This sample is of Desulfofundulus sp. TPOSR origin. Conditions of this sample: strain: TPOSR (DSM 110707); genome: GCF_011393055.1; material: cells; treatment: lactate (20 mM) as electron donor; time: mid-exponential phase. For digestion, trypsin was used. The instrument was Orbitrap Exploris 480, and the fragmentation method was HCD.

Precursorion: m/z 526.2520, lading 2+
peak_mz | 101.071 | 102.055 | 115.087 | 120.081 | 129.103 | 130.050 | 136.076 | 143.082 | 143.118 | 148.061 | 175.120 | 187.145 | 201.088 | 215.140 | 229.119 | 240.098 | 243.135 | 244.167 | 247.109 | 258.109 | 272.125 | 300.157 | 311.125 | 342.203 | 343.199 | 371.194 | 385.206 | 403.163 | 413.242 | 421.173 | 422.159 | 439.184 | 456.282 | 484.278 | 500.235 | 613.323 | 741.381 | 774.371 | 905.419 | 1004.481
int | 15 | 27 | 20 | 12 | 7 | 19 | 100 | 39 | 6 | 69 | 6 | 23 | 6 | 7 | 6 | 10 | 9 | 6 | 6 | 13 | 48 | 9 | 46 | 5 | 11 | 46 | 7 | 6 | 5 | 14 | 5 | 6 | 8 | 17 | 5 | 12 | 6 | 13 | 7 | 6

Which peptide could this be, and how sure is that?
  AAEVLEQYE, probability 99%

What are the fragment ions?
101.071,imm. Q
102.055,imm. E
115.087,a2
130.050,y1-H2O
136.076,imm. Y
143.082,b2
148.061,y1
201.088,AE internal
215.140,LE-CO internal
229.119,EV internal
240.098,EQ-H2O internal
243.135,LE internal
258.109,EQ internal
272.125,b3
300.157,AEV internal
311.125,y2
342.203,EVL internal
343.199,a4
371.194,b4
413.242,AEVL internal
421.173,y3-H2O
422.159,y3-NH3
439.184,y3
456.282,a5
484.278,b5
613.323,b6
741.381,b7